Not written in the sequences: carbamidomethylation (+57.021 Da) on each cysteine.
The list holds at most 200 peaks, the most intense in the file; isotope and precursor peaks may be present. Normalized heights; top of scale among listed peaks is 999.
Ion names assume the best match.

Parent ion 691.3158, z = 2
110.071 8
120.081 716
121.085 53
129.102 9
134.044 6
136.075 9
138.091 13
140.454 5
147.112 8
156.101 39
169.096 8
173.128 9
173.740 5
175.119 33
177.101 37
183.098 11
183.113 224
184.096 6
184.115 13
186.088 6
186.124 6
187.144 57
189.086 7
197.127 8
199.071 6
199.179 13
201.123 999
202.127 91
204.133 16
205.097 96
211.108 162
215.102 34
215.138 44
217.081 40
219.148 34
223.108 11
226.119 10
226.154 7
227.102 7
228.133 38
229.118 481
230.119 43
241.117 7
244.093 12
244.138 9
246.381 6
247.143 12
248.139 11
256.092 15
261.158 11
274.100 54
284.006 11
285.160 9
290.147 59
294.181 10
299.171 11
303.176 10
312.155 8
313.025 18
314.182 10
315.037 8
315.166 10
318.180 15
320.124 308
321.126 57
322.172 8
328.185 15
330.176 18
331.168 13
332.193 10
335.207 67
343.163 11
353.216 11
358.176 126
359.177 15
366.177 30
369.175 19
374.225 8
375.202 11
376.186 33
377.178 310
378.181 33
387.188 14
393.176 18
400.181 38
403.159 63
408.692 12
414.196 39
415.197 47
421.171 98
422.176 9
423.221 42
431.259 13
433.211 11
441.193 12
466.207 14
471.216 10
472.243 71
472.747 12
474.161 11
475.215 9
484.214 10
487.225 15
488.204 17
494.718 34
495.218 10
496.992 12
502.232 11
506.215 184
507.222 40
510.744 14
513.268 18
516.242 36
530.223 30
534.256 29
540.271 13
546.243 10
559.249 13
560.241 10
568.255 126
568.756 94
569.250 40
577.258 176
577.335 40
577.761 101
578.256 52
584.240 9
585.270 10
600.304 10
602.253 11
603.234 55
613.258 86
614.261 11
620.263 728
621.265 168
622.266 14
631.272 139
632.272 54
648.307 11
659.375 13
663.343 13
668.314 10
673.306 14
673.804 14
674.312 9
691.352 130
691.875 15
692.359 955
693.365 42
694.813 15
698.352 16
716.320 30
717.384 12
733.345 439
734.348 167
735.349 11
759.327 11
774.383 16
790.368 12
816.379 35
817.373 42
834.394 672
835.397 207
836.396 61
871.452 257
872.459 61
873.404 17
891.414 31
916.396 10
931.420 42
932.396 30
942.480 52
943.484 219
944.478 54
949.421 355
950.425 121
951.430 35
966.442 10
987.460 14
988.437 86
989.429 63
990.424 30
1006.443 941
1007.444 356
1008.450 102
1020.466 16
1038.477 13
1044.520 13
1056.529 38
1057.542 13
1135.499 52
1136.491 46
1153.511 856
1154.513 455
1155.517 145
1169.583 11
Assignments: imm(F) 120.081 | imm(F) M+1 121.085 | y1 134.044 | FG-28 internal 177.101 | TL-28 internal 187.144 | DT-28 internal 189.086 | TL-18 internal 197.127 | DT-18 internal 199.071 | a2 201.123 | a2 M+1 202.127 | FG internal 205.097 | b2-18 211.108 | TL internal 215.138 | DT internal 217.081 | VF-28 internal 219.148 | LN internal 228.133 | b2 229.118 | b2 M+1 230.119 | NE internal 244.093 | SR internal 244.138 | VF internal 247.143 | GDT-18 internal 256.092 | GDT internal 274.100 | y2 290.147 | FGD internal 320.124 | FGD internal M+1 321.126 | b3-18 358.176 | b3-18 M+1 359.177 | b3 376.186 | y3 377.178 | y3 M+1 378.181 | GDTL internal 387.188 | y7-18^2 408.692 | b4-18 415.197 | FGDT internal 421.171 | FGDT internal M+1 422.176 | b4 433.211 | y8-18^2 466.207 | y8^2 475.215 | NESR internal 487.225 | y9-18^2 494.718 | y9-18^2 M+1 495.218 | y4 506.215 | y4 M+1 507.222 | b5-18 530.223 | y10-18^2 568.255 | y10-18^2 M+1 568.756 | y10^2 577.258 | y10^2 M+1 577.761 | y5-18 602.253 | y5-17 603.234 | y5 620.263 | y5 M+1 621.265 | y5 M+2 622.266 | b6-18 631.272 | b6-18 M+1 632.272 | y6-17 716.320 | y6 733.345 | y6 M+1 734.348 | y6 M+2 735.349 | y7-18 816.379 | y7-17 817.373 | y7 834.394 | y7 M+1 835.397 | y7 M+2 836.396 | y8-17 932.396 | y8 949.421 | y8 M+1 950.425 | y8 M+2 951.430 | y9 1006.443 | y9 M+1 1007.444 | y9 M+2 1008.450 | y10-18 1135.499 | y10 1153.511 | y10 M+1 1154.513 | y10 M+2 1155.517
Best match: EVFGDTLNESRD - 99%
Molecular formula: C57H88N16O24
Theoretical neutral mass: 1380.6157 Da
Error: +0.9 ppm
Precursor neutral mass: 1380.617 Da

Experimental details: The sample comes from Homo sapiens. Acquired with HCD fragmentation.